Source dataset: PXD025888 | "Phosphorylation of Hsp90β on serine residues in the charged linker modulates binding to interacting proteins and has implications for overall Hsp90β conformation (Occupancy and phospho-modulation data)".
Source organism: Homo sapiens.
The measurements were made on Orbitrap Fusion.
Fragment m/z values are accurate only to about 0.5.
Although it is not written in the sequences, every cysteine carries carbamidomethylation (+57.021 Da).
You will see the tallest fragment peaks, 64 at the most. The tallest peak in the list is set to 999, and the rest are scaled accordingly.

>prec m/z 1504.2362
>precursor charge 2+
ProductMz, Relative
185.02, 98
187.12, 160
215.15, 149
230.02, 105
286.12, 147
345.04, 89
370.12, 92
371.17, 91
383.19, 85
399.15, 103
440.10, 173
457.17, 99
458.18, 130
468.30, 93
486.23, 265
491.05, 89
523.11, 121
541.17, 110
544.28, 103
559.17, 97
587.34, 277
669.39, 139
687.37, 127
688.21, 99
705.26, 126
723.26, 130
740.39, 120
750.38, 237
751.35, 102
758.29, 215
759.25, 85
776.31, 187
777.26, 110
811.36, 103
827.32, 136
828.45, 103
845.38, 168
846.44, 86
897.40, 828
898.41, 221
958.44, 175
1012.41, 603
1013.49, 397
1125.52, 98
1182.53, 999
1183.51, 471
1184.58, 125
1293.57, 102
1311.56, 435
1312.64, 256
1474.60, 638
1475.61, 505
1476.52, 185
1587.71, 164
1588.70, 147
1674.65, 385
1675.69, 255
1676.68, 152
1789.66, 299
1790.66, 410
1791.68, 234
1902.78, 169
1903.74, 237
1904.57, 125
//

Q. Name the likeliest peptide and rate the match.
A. TLSSSTQASIEIDSLYEGIDFYTSITR[Label:13C(6)15N(4)] - 99%

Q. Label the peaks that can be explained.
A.
m/z 185.02: y1 +R[Label:13C(6)15N(4)]
m/z 286.12: y2 +T
m/z 399.15: y3 +I
m/z 486.23: y4 +S
m/z 587.34: y5 +T
m/z 750.38: y6 +Y
m/z 897.40: y7 +F
m/z 1012.41: y8 +D
m/z 1125.52: y9 +I
m/z 1182.53: y10 +G
m/z 1311.56: y11 +E
m/z 1474.60: y12 +Y
m/z 1587.71: y13 +L
m/z 1674.65: y14 +S
m/z 1789.66: y15 +D
m/z 1902.78: y16 +I
m/z 215.15: b2 +TL
m/z 705.26: b7
m/z 776.31: b8 +A
m/z 468.30: y4-H2O
m/z 1293.57: y11-H2O
m/z 458.18: b5-H2O
m/z 559.17: b6-H2O
m/z 687.37: b7-H2O
m/z 758.29: b8-H2O
m/z 845.38: b9-H2O
m/z 958.44: b10-H2O
m/z 187.12: a2
m/z 751.35: y6 isotope
m/z 777.26: b8 isotope
m/z 846.44: b9-H2O isotope
m/z 898.41: y7 isotope
m/z 1013.49: y8 isotope
m/z 1183.51: y10 isotope
m/z 1312.64: y11 isotope
m/z 1475.61: y12 isotope
m/z 1588.70: y13 isotope
m/z 1675.69: y14 isotope
m/z 1790.66: y15 isotope
m/z 1903.74: y16 isotope